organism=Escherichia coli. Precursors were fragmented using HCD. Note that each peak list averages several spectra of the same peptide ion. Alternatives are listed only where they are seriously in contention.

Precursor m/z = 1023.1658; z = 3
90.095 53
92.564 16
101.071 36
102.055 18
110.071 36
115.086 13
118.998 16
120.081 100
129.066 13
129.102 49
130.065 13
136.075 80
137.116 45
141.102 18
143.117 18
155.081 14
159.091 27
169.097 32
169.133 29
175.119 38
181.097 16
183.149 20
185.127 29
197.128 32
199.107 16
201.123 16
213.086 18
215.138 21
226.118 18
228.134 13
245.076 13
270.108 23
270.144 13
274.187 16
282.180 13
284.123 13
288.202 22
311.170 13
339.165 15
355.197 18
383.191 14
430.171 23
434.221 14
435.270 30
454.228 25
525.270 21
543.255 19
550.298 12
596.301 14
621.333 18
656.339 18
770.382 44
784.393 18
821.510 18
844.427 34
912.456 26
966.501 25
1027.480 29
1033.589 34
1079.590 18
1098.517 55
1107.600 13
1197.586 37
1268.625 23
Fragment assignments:
  101.071 imm. Q
  102.055 a1+
  110.071 imm. H
  120.081 imm. F
  136.075 imm. Y
  169.133 int(PV-CO)
  175.119 y1+
  197.128 int(PV)
  228.134 int(LN)
  288.202 y2+
  311.170 y5++
  430.171 b3+
  434.221 b7++
  435.270 y3+
  543.255 b4+
  550.298 y4+
  621.333 y5+
  656.339 b5+
  770.382 b6+
  784.393 y6+
  912.456 y7+
  966.501 b8+
  1027.480 y8+
  1079.590 b9+
  1098.517 y9+
  1197.586 y10+
  1268.625 y11+
Ranking:
#1 EYHLLNPVIVDCTSSQAVADQYADFLR - 0.99
Modifications: none | Chemical formula: C136H207N35O44S | From protein: Bifunctional aspartokinase/homoserine dehydrogenase 1 (thrA, P00561) | Residues: 543-569 | Taxon: Escherichia coli | Residues whose order the peaks leave open: E1-H3, V10-Q16